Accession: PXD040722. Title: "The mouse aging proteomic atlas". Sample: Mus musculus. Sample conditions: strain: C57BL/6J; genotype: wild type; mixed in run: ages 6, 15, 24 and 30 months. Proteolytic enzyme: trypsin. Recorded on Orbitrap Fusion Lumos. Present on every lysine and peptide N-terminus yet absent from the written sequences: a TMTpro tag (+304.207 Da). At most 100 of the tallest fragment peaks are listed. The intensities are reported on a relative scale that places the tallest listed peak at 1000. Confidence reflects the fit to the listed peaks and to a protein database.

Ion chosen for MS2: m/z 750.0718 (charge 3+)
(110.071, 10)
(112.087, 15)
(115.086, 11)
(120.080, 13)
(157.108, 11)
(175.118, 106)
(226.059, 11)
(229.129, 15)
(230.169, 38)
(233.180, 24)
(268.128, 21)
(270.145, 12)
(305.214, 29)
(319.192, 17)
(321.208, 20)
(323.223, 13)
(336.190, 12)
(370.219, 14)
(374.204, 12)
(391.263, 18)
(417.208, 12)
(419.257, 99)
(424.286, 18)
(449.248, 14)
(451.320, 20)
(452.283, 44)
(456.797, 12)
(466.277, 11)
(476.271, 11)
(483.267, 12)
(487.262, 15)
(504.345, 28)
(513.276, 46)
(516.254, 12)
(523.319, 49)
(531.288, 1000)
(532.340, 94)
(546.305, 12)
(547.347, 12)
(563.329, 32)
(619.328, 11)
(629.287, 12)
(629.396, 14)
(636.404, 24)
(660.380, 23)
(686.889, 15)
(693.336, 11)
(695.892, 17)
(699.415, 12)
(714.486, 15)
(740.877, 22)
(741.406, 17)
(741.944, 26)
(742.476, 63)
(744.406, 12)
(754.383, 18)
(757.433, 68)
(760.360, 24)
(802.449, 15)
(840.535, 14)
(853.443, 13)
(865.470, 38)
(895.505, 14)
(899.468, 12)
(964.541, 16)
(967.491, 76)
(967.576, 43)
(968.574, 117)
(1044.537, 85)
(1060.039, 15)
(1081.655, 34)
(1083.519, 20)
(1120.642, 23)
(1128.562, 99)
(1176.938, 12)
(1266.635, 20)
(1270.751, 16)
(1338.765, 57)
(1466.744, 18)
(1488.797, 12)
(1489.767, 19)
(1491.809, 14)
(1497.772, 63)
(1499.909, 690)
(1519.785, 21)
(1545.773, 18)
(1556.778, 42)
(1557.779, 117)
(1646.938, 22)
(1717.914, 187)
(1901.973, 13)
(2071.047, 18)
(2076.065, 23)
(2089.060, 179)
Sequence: FALDNVRPATVGGDPSTAR
Match probability: 99%
Other candidates: none
PTMs: only the fixed ones | Calculated mass: 2247.1932 Da | Intensity explained: 42% | Bonds covered: 11 of 18 | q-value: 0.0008 | Residues the ladder does not order: A9-V11, G12-D14, P15-A18
Peak annotations: 112.087 -> immonium R-NH3, 120.080 -> immonium F, 157.108 -> y1-H2O, 175.118 -> y1, 229.129 -> y2-NH3, 270.145 -> internal PAT, 305.214 -> tag ion, 370.219 -> internal NVR, 417.208 -> y4-NH3, 424.286 -> a1, 452.283 -> b1, 513.276 -> y5-H2O, 516.254 -> y11²⁺, 523.319 -> b2, 531.288 -> y5, 629.287 -> y6-NH3, 636.404 -> b3, 740.877 -> y15-NH3²⁺, 760.360 -> y8, 865.470 -> b5, 899.468 -> b15-NH3²⁺, 964.541 -> b6, 1120.642 -> b7, 1128.562 -> y12, 1497.772 -> y15, 1717.914 -> b14